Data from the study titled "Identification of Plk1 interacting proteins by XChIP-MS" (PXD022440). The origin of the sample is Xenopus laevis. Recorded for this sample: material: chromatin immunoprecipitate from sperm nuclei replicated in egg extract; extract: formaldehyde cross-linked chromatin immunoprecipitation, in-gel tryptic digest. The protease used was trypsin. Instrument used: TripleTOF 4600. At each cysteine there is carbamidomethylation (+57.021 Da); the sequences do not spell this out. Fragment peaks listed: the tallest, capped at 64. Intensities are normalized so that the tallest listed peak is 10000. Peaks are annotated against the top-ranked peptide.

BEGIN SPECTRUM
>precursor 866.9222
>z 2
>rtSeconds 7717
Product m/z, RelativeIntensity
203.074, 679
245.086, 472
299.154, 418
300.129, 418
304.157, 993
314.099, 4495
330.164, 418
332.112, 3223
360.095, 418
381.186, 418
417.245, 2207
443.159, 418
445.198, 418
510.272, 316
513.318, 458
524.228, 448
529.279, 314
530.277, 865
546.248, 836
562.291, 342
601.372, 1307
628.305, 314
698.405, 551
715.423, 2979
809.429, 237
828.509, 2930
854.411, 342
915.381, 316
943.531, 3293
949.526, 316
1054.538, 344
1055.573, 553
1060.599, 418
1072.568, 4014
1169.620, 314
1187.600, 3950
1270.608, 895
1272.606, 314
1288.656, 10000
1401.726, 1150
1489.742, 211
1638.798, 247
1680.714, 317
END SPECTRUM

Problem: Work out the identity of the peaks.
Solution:
mz,ion
1288.66,y11
314.10,b3-H2O
1072.57,y9
1187.60,y10
943.53,y8
332.11,b3
715.42,y6
828.51,y7
417.25,y3
601.37,y5
1401.73,y12
304.16,y2
1270.61,y11-H2O
546.25,b5
445.20,b4
1054.54,y9-H2O

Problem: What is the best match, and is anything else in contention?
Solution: DSEITDEDINAILER (very strong, 99%)